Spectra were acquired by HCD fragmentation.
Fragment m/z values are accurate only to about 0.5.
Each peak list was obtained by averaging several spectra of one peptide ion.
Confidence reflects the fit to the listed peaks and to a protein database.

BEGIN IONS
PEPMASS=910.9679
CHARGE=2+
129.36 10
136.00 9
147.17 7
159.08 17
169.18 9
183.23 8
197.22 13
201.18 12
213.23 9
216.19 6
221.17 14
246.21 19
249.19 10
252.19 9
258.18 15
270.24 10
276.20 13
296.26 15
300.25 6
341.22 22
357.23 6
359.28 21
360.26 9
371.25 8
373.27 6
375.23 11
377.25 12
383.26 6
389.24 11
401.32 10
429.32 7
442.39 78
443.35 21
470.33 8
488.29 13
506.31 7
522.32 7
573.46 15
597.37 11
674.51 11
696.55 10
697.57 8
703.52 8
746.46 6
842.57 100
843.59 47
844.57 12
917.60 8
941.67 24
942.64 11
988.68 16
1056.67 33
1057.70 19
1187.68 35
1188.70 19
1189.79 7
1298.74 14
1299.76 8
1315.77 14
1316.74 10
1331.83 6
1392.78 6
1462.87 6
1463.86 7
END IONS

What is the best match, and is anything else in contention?
SAVTFQMDVPATMPVVK, 0.99

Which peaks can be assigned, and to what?
y8 (842.57), y4 (442.39), y8 13C (843.59), y11 (1187.68), y10 (1056.67), y9 (941.67), b4-H2O (341.22), y4 13C (443.35), b4 (359.28), y2 (246.21), y11 13C (1188.70), y10 13C (1057.70), b2 (159.08), y5 (573.46), b3 (258.18), y12-NH3 (1298.74), y12 (1315.77), b5-H2O (488.29), y9 13C (942.64), y6 (674.51), y12 13C (1316.74), y12-NH3 13C (1299.76), b5 (506.31), y13 13C (1463.86), y1 (147.17), y13 (1462.87)